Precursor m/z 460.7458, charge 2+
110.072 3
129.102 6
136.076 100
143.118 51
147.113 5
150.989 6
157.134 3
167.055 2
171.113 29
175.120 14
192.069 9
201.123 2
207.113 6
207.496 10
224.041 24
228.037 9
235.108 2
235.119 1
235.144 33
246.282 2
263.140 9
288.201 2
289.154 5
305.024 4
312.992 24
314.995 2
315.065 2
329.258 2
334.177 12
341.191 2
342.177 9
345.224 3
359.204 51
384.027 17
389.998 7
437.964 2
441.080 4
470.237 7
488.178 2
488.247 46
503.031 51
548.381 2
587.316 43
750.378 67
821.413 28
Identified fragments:
ion	m/z
imm. Y	136.076
a2	143.118
b2	171.113
y1	175.120
int. AY-CO	207.113
int. AY	235.108
int. YV-CO	235.144
int. YV	263.140
b3	334.177
y3-H2O	341.191
y3-NH3	342.177
y3	359.204
y4-H2O	470.237
y4	488.247
y5	587.316
y6	750.378
y7	821.413
Top candidate: VAYVEPSR
Confidence in the match: confident
Molecular formula: C41H65N11O13
Precursor error: +0.8 ppm
Intensity explained: 71%
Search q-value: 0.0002
Source protein: Glycine--tRNA ligase alpha subunit (glyQ, P54380)
Residues: 50-57
Taxon: Bacillus subtilis
Precursor neutral mass: 919.477 Da

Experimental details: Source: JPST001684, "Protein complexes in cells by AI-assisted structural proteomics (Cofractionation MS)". Organism of origin: Bacillus subtilis subsp. subtilis str. 168. Conditions of this sample: strain: 168. The proteins underwent trypsin digestion. These spectra were measured on Q Exactive.